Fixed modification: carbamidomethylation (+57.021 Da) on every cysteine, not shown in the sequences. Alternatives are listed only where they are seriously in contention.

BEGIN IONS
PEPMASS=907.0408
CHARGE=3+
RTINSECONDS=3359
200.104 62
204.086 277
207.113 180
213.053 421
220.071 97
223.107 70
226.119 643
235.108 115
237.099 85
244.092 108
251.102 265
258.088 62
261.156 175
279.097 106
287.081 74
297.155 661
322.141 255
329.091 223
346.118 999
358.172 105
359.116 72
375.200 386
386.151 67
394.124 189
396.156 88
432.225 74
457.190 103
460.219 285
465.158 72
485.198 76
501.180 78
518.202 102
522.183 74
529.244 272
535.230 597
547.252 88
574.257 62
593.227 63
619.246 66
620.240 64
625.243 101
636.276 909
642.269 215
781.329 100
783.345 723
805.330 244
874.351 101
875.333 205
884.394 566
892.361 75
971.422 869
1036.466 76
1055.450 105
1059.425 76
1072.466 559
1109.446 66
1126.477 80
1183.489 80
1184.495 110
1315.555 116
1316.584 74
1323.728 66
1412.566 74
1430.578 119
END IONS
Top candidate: NACPQAYSYAYDDQTSTFTCNNK
ID confidence: near certain, 99%
Formula: C114H163N31O43S2
Theoretical neutral mass: 2718.0962 Da
Error: +1.6 ppm
Bonds covered: 14 of 22
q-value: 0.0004
Protein's organism: Dreissena polymorpha
Observed mass: 2718.101 Da
Peak assignments: 261.16 y2 | 375.20 y3 | 535.23 y4 | 636.28 y5 | 783.35 y6 | 884.39 y7 | 971.42 y8 | 1072.47 y9 | 1315.56 y11 | 1430.58 y12 | 346.12 b3 | 642.27 b6 | 805.33 b7 | 892.36 b8 | 358.17 y3-NH3 | 518.20 y4-NH3 | 619.25 y5-NH3 | 1055.45 y9-NH3 | 1412.57 y12-H2O | 329.09 b3-NH3 | 625.24 b6-NH3 | 874.35 b8-H2O | 875.33 b8-NH3 | 1109.45 b10-NH3 | 200.10 QA internal | 207.11 AY-CO internal | 223.11 YS-CO internal | 226.12 PQ internal | 235.11 AY internal | 244.09 DQ internal | 251.10 YS internal | 258.09 CP internal | 279.10 YD internal | 297.16 PQA internal | 322.14 AYS internal | 386.15 CPQ internal | 394.12 YDD internal | 460.22 PQAY internal | 465.16 AYDD internal | 522.18 YDDQ internal | 547.25 PQAYS internal

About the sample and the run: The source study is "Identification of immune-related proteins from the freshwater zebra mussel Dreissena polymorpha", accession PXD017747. The sample was sourced from Dreissena polymorpha. The proteins underwent trypsin digestion. MS/MS acquired on Q Exactive HF.